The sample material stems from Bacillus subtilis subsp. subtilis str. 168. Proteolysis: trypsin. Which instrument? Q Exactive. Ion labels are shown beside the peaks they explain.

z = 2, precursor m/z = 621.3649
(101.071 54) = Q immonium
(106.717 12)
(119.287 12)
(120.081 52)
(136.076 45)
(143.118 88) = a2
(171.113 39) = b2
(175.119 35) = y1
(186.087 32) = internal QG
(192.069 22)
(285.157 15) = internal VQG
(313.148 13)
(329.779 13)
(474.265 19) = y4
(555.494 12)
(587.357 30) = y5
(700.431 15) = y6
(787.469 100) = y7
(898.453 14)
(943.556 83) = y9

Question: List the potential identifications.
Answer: AVQGVSLIEAVR 99%